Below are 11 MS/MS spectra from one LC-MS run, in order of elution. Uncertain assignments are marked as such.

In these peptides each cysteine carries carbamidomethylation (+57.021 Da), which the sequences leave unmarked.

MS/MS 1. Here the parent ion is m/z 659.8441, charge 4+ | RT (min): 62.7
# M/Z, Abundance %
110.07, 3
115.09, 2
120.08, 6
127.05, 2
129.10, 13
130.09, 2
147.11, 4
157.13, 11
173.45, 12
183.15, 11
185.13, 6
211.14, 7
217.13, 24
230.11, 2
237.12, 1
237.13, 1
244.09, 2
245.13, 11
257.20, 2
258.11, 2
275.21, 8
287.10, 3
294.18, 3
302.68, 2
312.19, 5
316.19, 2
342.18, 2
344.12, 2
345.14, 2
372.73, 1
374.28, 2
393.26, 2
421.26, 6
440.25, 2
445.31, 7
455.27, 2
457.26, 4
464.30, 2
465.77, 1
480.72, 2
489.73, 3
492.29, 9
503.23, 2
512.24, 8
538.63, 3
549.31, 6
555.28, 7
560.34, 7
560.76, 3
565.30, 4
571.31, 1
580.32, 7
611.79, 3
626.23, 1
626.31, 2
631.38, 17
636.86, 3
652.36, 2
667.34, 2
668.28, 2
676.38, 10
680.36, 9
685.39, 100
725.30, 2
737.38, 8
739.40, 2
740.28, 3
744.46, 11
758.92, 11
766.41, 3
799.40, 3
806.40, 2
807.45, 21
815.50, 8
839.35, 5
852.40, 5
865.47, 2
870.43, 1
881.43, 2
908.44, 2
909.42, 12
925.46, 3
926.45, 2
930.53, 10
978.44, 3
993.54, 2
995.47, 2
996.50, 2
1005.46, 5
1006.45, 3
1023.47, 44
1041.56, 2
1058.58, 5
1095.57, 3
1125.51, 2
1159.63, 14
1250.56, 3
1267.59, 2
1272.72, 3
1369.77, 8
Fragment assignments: y1 +K at 147.11, y2 +K at 275.21, y3 +V at 374.28, y4 +A at 445.31, y5 +D at 560.34, y6 +A at 631.38, y6 2+ at 316.19, y7 +L at 744.46, y7 2+ at 372.73, y8 +A at 815.50, y9 +D at 930.53, y9 2+ at 465.77, y10 +Q at 1058.58, y11 +T at 1159.63, y11 2+ at 580.32, y12 +L at 1272.72, y12 2+ at 636.86, y13 +P at 1369.77, y13 2+ at 685.39, y13 3+ at 457.26, y14 2+ +F at 758.92, y15 2+ +P at 807.45, y15 3+ at 538.63, b2 +AI at 185.13, b4 +VH at 421.26, b5 +A at 492.29, b6 +G at 549.31, b7 +M at 680.36, b8 +G at 737.38, b9 +N[Deamidated] at 852.40, b10 +G at 909.42, b11 +N at 1023.47, b11 2+ at 512.24, b12 2+ +P at 560.76, b13 +F at 1267.59, y1-H2O at 129.10, y1-NH3 at 130.09, y2-H2O at 257.20, y10-NH3 at 1041.56, y11-H2O 2+ at 571.31, y13-H2O 2+ at 676.38, b11-H2O at 1005.46, b11-NH3 at 1006.45, b11-H2O 2+ at 503.23, b13-NH3 at 1250.56, a2 at 157.13, a4 at 393.26, a5 at 464.30, a7 at 652.36, a10 at 881.43, a11 at 995.47, int PL-CO at 183.15, int PL at 211.14, int PF-CO at 217.13, int TQ at 230.11, int VH at 237.13, int QD at 244.09, int PF at 245.13, int ADA at 258.11, int N[Deamidated]GN at 287.10, int PLT-H2O at 294.18, int PLT at 312.19, int PFP at 342.18, int GN[Deamidated]GN at 344.12, int TQD at 345.14, int PLTQ at 440.25, int PFPL at 455.27, int PLTQD at 555.28, int PLTQDA at 626.31, imm. H at 110.07, imm. F at 120.08
Best hit: AIVHAGMGN[Deamidated]GNPFPLTQDALADAVKK (secure, 98%)
Molecular formula: C116H186N32O36S | Calculated monoisotopic mass: 2635.3428 Da | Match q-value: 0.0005

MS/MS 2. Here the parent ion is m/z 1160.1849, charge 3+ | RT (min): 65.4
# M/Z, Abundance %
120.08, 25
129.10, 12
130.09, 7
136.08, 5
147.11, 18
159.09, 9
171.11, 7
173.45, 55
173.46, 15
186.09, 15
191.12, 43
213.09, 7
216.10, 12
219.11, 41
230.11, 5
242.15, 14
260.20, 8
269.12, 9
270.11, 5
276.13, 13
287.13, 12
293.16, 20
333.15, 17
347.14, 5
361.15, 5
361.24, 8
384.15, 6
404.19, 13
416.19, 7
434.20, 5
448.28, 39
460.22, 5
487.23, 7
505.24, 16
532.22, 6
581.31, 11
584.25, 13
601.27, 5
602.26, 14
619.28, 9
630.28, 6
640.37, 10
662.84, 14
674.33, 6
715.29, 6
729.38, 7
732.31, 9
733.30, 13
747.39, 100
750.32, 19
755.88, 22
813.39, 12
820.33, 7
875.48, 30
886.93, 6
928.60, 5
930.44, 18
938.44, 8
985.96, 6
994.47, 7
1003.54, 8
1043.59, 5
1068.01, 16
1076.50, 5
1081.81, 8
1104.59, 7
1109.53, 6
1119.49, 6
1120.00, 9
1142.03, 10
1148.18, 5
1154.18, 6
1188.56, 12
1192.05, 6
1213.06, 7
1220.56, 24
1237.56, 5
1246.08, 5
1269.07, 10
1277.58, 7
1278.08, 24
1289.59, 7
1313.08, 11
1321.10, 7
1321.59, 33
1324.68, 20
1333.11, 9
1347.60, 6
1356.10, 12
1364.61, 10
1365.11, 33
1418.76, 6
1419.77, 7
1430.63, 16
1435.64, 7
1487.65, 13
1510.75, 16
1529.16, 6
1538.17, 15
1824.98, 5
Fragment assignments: y1 +K at 147.11, y2 +I at 260.20, y3 +T at 361.24, y4 +S at 448.28, y7 +PSD at 747.39, y8 +K at 875.48, y9 +Q at 1003.54, y10 +T at 1104.59, y11 2+ +G at 581.31, y12 +Y at 1324.68, y12 2+ at 662.84, y13 +W at 1510.75, y13 2+ at 755.88, y14 2+ +D at 813.39, y15 2+ +F at 886.93, y16 2+ +S at 930.44, y17 2+ +Q at 994.47, y18 2+ +F at 1068.01, y20 2+ +TM[Oxidation] at 1192.05, y21 2+ +G at 1220.56, y22 2+ +N[Deamidated] at 1278.08, y23 2+ +S at 1321.59, y24 2+ +S at 1365.11, y25 2+ +M at 1430.63, y26 2+ +N at 1487.65, y27 2+ +T at 1538.17, b2 +AF at 219.11, b3 +G at 276.13, b4 +Q at 404.19, b5 +T at 505.24, b6 +N at 619.28, b7 +M at 750.32, y1-H2O at 129.10, y1-NH3 at 130.09, y7-H2O at 729.38, y17-NH3 2+ at 985.96, y21-CH4SO 2+ at 1188.56, y22-CH4SO 2+ at 1246.08, y22-H2O 2+ at 1269.07, y23-CH4SO 2+ at 1289.59, y23-NH3 2+ at 1313.08, y24-CH4SO 2+ at 1333.11, y24-H2O 2+ at 1356.10, y27-H2O 2+ at 1529.16, b5-H2O at 487.23, b6-H2O at 601.27, b6-NH3 at 602.26, b7-H2O at 732.31, b7-NH3 at 733.30, b8-NH3 at 820.33, a2 at 191.12, parent-H2O 3+ at 1154.18, int GQ at 186.09, int TN at 216.10, int QT at 230.11, int GQT-H2O at 269.12, int GQT at 287.13, int FGQ at 333.15, int TNM at 347.14, int FGQT at 434.20, imm. F at 120.08, imm. Y at 136.08, imm. W at 159.09
Best hit: AFGQTNMSSN[Deamidated]GTM[Oxidation]FQSFDWYGTQKPSDSTIK (probable, 90%)
Molecular formula: C151H220N38O53S2 | Calculated monoisotopic mass: 3477.5129 Da

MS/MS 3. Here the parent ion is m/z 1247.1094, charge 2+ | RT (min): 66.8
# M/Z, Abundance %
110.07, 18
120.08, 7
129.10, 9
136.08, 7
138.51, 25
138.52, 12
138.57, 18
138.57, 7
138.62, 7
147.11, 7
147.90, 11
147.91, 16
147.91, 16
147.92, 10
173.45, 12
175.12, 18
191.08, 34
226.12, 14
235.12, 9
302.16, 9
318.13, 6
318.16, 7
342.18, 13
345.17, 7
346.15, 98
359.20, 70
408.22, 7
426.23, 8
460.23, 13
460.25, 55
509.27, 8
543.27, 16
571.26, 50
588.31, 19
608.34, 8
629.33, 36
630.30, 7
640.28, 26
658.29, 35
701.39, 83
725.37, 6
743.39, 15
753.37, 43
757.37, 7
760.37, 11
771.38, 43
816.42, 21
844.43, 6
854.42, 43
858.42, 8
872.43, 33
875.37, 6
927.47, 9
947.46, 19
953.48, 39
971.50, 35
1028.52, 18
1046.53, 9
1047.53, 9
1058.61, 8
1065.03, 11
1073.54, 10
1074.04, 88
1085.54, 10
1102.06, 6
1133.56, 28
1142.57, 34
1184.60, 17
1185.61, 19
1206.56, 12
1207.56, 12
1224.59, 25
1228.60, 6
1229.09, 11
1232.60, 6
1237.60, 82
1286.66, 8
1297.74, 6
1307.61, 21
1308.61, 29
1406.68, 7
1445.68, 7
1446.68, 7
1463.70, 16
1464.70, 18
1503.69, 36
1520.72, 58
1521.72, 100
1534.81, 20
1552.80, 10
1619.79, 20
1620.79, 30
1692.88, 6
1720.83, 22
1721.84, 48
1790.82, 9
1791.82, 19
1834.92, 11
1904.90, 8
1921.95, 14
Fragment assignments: y1 +K at 147.11, y6 at 629.33, y7 +M at 760.37, y14 at 1503.69, b3 +TTD at 318.13, y1-H2O at 129.10, y12-H2O 2+ at 630.30, b8-H2O at 757.37, b9-H2O at 858.42, b10-H2O at 971.50, parent-H2O 2+ at 1237.60
Best hit: TTDVTGSITLPEGTEMVMPGDNVK via the M+1 peak (uncertain, 60%)

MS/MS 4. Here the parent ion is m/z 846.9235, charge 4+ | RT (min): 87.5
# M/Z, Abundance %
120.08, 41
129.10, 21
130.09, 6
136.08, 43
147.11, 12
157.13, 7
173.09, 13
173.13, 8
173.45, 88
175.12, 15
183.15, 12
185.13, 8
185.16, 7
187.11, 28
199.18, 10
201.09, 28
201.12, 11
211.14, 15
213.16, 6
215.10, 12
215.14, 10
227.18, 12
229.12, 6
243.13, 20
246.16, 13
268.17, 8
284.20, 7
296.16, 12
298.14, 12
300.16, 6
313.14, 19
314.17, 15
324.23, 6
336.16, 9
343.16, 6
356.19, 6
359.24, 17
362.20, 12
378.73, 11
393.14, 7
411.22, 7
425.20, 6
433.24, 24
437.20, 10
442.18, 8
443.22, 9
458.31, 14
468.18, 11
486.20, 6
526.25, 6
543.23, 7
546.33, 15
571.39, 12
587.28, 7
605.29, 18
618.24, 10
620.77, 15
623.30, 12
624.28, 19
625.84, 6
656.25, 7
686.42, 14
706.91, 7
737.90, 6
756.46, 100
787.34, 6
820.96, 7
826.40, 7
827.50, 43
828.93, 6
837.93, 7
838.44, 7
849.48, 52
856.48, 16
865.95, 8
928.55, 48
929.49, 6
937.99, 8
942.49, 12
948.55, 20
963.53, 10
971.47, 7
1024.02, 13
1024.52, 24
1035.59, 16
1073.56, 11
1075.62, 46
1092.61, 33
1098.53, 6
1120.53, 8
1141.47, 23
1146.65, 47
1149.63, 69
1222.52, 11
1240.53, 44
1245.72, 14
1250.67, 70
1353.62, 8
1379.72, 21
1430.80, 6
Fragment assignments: y1 +K at 147.11, y4 +GAS at 362.20, y5 +A at 433.24, y6 +I at 546.33, y8 +PL at 756.46, y8 2+ at 378.73, y9 +A at 827.50, y10 +T at 928.55, y11 +F at 1075.62, y12 +A at 1146.65, y13 +V at 1245.72, y16 +GGA at 1430.80, y20 2+ at 865.95, b2 +TA at 173.09, b3 +Y at 336.16, b4 +T at 437.20, b6 +SV at 623.30, b11 at 1141.47, b12 +V at 1240.53, b13 +I at 1353.62, y1-H2O at 129.10, y1-NH3 at 130.09, y19-NH3 2+ at 828.93, b6-H2O at 605.29, b12-H2O at 1222.52, int ILG at 284.20, int PLI at 324.23, imm. F at 120.08, imm. Y at 136.08
Best hit: TAYTSVSSDDNVILGMGN[Deamidated]GAGGAVAFTAPLIAGASK (probable, 85%)
Molecular formula: C146H234N38O52S | Calculated monoisotopic mass: 3383.6555 Da

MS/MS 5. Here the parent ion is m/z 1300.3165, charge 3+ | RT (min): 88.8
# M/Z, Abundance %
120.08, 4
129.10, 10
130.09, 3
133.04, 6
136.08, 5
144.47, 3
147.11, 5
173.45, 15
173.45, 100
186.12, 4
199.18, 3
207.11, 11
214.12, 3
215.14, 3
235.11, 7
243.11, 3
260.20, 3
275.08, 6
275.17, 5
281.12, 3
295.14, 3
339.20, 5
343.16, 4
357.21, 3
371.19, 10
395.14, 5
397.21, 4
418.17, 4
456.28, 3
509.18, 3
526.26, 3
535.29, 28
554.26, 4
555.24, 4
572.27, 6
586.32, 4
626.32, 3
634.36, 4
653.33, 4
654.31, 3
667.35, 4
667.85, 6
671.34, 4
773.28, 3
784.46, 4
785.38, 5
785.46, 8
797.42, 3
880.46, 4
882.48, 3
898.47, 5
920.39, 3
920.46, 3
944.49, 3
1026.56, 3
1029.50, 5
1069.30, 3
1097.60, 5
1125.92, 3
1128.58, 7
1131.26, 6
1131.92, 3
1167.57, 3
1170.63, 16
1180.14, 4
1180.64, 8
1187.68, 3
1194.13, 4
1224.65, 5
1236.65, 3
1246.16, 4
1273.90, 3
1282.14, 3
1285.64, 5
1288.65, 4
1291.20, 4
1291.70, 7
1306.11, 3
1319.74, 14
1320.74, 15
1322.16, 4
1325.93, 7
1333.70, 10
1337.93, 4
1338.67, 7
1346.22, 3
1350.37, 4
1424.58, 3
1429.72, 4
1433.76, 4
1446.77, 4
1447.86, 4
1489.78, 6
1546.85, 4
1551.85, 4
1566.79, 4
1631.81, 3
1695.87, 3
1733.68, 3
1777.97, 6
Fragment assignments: y1 +K at 147.11, y2 +I at 260.20, y9 at 1170.63, y10 +Y at 1333.70, y10 2+ at 667.35, y11 +I at 1446.77, y21 2+ at 1180.14, y27 2+ at 1489.78, b2 +SF at 235.11, b3 +C at 395.14, b4 +N at 509.18, b8 at 920.39, y1-H2O at 129.10, y1-NH3 at 130.09, y22-H2O 2+ at 1236.65, a2 at 207.11, imm. F at 120.08, imm. C(cam) at 133.04, imm. Y at 136.08, y10 2+ iso1 at 667.85, y21 2+ iso1 at 1180.64
Best hit: SFCNPNSINSSSLMGDVTGTGLIVIYPYNKNFFIK via the M+1 peak (probable, 85%)
Molecular formula: C176H269N43O53S2 | Calculated monoisotopic mass: 3896.9117 Da | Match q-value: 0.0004

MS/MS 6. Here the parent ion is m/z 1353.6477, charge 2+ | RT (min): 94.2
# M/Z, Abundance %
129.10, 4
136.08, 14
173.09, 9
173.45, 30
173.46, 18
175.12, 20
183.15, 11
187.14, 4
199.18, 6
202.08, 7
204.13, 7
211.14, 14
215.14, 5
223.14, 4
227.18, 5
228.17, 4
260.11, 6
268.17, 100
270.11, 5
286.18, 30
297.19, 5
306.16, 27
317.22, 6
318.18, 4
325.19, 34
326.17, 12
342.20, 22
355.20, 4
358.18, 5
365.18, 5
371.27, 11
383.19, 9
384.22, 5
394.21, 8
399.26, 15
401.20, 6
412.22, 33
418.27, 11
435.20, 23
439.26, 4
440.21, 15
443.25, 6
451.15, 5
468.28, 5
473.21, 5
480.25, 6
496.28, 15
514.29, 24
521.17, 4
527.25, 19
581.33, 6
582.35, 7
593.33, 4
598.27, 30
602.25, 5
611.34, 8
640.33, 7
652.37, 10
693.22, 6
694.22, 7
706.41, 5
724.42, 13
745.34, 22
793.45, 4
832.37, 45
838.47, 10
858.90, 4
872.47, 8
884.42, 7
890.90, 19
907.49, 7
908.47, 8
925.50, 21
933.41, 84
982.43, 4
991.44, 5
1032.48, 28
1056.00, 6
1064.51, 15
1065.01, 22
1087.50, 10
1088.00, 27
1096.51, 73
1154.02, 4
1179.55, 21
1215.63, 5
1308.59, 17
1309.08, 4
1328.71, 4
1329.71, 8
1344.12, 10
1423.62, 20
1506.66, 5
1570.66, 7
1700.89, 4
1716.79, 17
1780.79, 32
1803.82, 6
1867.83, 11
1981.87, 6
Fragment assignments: y1 +R at 175.12, y2 +M at 306.16, y3 +E at 435.20, y4 +Y at 598.27, y5 +F at 745.34, y6 +S at 832.37, y7 +T at 933.41, y8 +V at 1032.48, y9 +F at 1179.55, y10 +E at 1308.59, y11 +D at 1423.62, y12 +M[Oxidation] at 1570.66, y14 +PL at 1780.79, y14 2+ at 890.90, y15 +S at 1867.83, y16 +N at 1981.87, y16 2+ at 991.44, y18 2+ +PL at 1096.51, y19 2+ +D at 1154.02, b2 +AT at 173.09, b3 +I at 286.18, b4 +I at 399.26, b5 +D at 514.29, b6 +P at 611.34, b7 +L at 724.42, b8 +N at 838.47, b9 +S at 925.50, y12-CH4SO at 1506.66, y14-CH4SO at 1716.79, y14-CH4SO 2+ at 858.90, y15-CH4SO at 1803.82, y16-H2O 2+ at 982.43, y18-CH4SO 2+ at 1064.51, y18-H2O 2+ at 1087.50, y18-NH3 2+ at 1088.00, b3-H2O at 268.17, b5-H2O at 496.28, b6-H2O at 593.33, b7-H2O at 706.41, b9-H2O at 907.49, b9-NH3 at 908.47, a4 at 371.27, int PL-CO at 183.15, int TI-CO at 187.14, int II-CO at 199.18, int NS at 202.08, int PL at 211.14, int TI at 215.14, int II at 227.18, int PLN at 325.19, int IDP at 326.17, int IID at 342.20, int PLM[Oxidation] at 358.18, int PLNS at 412.22, int IIDP at 439.26, int DPLN at 440.21, int TIID at 443.25, int PLM[Oxidation]D at 473.21, int PLM[Oxidation]DE at 602.25, imm. Y at 136.08, y18-CH4SO 2+ iso1 at 1065.01
Best hit: ATIIDPLNSPLM[Oxidation]DEFVTSFYEMR via the M+1 peak (secure, 99%)
Molecular formula: C121H185N27O39S2 | Calculated monoisotopic mass: 2704.2764 Da | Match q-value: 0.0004

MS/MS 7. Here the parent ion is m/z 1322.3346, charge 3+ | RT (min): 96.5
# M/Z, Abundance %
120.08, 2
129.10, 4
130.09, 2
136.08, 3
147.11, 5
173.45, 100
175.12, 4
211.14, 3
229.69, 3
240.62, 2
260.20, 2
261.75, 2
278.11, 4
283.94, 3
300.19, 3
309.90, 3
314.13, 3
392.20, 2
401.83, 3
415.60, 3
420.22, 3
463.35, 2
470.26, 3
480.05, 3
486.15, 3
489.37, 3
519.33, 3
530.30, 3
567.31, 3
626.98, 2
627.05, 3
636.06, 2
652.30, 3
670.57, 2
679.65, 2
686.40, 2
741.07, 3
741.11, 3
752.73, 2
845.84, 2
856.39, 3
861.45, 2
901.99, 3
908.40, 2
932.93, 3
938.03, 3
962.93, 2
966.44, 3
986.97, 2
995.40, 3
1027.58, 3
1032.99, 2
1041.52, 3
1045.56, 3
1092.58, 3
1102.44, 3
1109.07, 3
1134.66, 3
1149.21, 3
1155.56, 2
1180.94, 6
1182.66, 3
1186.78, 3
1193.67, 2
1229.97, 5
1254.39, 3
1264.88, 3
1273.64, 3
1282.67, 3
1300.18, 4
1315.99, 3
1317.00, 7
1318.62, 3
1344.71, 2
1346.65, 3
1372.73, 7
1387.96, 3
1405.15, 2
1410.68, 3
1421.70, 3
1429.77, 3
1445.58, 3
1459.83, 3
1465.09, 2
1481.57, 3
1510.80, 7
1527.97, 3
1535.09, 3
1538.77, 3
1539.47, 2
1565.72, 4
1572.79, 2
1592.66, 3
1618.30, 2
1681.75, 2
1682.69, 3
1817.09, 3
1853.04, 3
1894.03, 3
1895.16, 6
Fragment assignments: y1 +K at 147.11, y2 +I at 260.20, y22 2+ at 1182.66, y26 2+ at 1372.73, y28 2+ +YL at 1510.80, b2 +NY at 278.11, y1-H2O at 129.10, y1-NH3 at 130.09, parent-H2O 3+ at 1315.99, imm. F at 120.08, imm. Y at 136.08
Best hit: NYFGTMMVYLGHADGMVSGAIHTTQETIRPALQIIK via the M+1 peak (uncertain, 60%)

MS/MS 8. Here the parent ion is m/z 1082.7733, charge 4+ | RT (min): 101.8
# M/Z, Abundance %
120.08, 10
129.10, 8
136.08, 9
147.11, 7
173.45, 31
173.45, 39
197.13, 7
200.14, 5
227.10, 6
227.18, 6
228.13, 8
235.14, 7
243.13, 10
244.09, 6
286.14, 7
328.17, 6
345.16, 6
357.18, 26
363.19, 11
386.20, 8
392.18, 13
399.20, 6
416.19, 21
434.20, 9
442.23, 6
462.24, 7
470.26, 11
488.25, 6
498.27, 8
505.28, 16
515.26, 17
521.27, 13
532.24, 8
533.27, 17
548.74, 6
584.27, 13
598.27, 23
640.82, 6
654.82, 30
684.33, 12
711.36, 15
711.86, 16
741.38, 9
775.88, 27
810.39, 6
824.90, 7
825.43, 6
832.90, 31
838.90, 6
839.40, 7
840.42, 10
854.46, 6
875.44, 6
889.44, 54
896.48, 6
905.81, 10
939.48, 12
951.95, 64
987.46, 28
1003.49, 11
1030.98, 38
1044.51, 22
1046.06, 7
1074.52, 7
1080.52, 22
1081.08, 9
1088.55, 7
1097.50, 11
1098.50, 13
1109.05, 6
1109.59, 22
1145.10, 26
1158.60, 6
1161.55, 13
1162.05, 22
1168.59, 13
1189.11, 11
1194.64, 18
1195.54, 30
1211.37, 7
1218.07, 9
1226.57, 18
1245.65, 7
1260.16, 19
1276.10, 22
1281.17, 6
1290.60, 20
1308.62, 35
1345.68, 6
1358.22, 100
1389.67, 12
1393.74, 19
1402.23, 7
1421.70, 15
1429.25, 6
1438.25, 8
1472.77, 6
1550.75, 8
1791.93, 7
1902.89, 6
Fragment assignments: y1 +K at 147.11, y3 +SE at 363.19, y8 at 1003.49, y9 +A at 1074.52, y10 +S at 1161.55, y11 +E at 1290.60, y12 +V at 1389.67, y14 2+ +TW at 838.90, y16 +PE at 1902.89, y16 2+ at 951.95, y17 2+ +A at 987.46, y18 2+ +S at 1030.98, y19 2+ +V at 1080.52, y20 2+ +Y at 1162.05, y21 2+ +E at 1226.57, y22 2+ +V at 1276.10, b9 2+ at 548.74, b10 +V at 1195.54, b10 2+ at 598.27, b11 +L at 1308.62, b11 2+ at 654.82, b12 +L at 1421.70, b12 2+ at 711.36, b13 +E at 1550.75, b13 2+ at 775.88, b14 2+ +N at 832.90, b15 2+ +I at 889.44, y1-H2O at 129.10, y21-NH3 2+ at 1218.07, int NI-CO at 200.14, int PE at 227.10, int LL at 227.18, int NI at 228.13, int LE at 243.13, int EN at 244.09, int LEN at 357.18, int VEY at 392.18, int LLEN at 470.26, imm. F at 120.08, imm. Y at 136.08, b12 2+ iso1 at 711.86, y14 2+ iso1 at 839.40
Best hit: IAEEEH[Oxidation]AHYVLLENIVEYVSAPETWVESAEFNHLSEK (outside chance, 35%) or IAEEEHAH[Oxidation]YVLLENIVEYVSAPETWVESAEFNHLSEK (outside chance, 35%)

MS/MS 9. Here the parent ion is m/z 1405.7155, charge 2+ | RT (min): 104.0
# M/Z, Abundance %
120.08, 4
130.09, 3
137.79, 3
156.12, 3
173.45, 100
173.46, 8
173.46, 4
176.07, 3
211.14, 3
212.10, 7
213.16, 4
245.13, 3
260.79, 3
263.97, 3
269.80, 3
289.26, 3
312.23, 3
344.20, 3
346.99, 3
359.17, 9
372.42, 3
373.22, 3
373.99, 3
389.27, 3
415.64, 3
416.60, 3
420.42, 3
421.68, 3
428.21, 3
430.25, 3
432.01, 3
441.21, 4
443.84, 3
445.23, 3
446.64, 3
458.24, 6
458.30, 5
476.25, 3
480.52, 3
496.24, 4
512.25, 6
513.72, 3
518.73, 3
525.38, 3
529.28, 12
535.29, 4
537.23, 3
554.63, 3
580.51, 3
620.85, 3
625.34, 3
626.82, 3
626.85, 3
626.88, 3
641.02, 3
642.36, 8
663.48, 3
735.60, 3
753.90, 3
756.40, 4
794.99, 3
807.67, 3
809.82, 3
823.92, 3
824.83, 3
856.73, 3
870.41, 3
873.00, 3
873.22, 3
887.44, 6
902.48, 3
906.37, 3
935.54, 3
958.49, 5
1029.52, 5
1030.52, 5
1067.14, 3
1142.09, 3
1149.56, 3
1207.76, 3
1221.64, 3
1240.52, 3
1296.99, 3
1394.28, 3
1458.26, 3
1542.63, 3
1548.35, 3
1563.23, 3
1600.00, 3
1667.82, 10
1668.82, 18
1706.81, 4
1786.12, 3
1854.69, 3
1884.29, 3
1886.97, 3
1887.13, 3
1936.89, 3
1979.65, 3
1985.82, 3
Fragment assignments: y4 at 496.24, y14 at 1667.82, b2 +NP at 212.10, b3 +F at 359.17, b4 +V at 458.24, b5 +A at 529.28, b6 +I at 642.36, b7 +N at 756.40, b8 +M at 887.44, b9 +A at 958.49, b10 +A at 1029.52, y1-NH3 at 130.09, b4-NH3 at 441.21, b5-NH3 at 512.25, b6-NH3 at 625.34, b8-NH3 at 870.41, b12-H2O at 1221.64, a4 at 430.25, int PFV at 344.20, imm. F at 120.08, b10 iso1 at 1030.52, y14 iso1 at 1668.82
Best hit: NPFVAINMAAIPENLLESELFGYEK via the M+1 peak (probable, 90%)
Molecular formula: C129H197N29O39S | Calculated monoisotopic mass: 2808.4044 Da | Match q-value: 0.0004

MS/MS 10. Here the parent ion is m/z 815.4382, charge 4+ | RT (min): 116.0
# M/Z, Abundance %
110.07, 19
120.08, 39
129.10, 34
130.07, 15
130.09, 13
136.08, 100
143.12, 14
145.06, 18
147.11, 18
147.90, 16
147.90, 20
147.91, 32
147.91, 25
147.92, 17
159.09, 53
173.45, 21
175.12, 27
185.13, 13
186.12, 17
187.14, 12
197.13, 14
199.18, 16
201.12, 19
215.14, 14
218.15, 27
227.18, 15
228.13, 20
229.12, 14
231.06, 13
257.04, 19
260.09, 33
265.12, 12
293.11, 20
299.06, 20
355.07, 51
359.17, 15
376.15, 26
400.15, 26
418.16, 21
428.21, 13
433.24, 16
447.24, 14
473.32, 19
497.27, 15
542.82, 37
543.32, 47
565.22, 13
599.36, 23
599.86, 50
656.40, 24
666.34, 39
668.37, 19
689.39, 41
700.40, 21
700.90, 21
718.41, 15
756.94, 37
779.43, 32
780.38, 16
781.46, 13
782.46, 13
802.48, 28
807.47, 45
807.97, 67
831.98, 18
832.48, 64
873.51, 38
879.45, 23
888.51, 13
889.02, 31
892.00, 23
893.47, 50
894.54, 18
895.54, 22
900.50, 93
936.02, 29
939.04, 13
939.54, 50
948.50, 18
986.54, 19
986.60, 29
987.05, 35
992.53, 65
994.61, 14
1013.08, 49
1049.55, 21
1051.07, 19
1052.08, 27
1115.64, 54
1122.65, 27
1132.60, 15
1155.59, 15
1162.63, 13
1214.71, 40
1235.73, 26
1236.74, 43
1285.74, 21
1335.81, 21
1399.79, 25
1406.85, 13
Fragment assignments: y1 +R at 175.12, y4 +LGK at 473.32, y6 +SE at 689.39, y7 +L at 802.48, y8 +A at 873.51, y9 +L at 986.60, y10 +E at 1115.64, y11 +V at 1214.71, y12 +A at 1285.74, y13 +N at 1399.79, y13 2+ at 700.40, y14 2+ +L at 756.94, y15 2+ +T at 807.47, y16 2+ +W at 900.50, y17 2+ +A at 936.02, y18 2+ +T at 986.54, y19 2+ +E at 1051.07, y20 2+ +Y at 1132.60, b2 +IN at 228.13, b6 at 666.34, b7 +I at 779.43, b8 +N at 893.47, b8 2+ at 447.24, b9 +V at 992.53, b10 +Y at 1155.59, y16-NH3 2+ at 892.00, int TAW at 359.17, imm. H at 110.07, imm. Y at 136.08, imm. W at 159.09, y13 2+ iso1 at 700.90, y15 2+ iso1 at 807.97, y18 2+ iso1 at 987.05
Best hit: INHMGLINVYETAWTLNAVELALSELGKR via the M+3 peak (secure, 99%)
Molecular formula: C146H235N39O43S | Calculated monoisotopic mass: 3254.7122 Da | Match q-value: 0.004

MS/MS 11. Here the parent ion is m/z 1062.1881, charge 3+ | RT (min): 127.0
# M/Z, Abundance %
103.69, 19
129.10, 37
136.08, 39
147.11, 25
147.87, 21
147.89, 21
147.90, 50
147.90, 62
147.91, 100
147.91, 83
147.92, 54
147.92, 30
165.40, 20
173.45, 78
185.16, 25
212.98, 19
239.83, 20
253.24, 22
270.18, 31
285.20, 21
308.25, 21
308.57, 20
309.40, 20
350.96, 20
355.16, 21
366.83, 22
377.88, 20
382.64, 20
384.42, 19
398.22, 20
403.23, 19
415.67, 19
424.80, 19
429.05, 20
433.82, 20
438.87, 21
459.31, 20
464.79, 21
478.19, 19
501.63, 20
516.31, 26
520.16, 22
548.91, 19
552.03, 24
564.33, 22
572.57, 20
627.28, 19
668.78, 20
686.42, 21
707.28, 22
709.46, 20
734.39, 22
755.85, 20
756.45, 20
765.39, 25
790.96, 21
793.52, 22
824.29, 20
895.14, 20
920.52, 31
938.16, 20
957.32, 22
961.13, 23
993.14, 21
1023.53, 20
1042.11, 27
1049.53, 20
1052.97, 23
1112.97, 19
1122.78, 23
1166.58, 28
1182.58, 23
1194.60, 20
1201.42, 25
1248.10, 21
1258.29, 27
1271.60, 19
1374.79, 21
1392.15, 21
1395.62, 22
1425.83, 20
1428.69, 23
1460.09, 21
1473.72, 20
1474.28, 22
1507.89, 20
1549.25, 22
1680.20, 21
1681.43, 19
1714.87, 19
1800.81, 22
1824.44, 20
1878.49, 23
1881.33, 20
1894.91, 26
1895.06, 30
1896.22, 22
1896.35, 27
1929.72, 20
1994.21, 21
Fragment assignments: y1 +K at 147.11, y3 +QQ at 403.23, y4 +I at 516.31, y6 +GI at 686.42, y8 +FS at 920.52, y10 +M[Oxidation]D at 1182.58, b3 +VLG at 270.18, y1-H2O at 129.10, a2 at 185.16
Best hit: VLGITLSEEEKAQ[Deamidated]MGASWAM[Oxidation]DFSGIIQQK (uncertain, 40%) or VLGITLSEEEKAQMGASWAM[Oxidation]DFSGIIQQK via the M+1 peak (outside chance, 20%)

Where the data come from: Species in the dataset: Sulfurospirillum multivorans and Sulfurospirillum cavolei NBRC 109482. The enzyme used for digestion was trypsin. Fragment spectra were generated by HCD and measured on Orbitrap Fusion.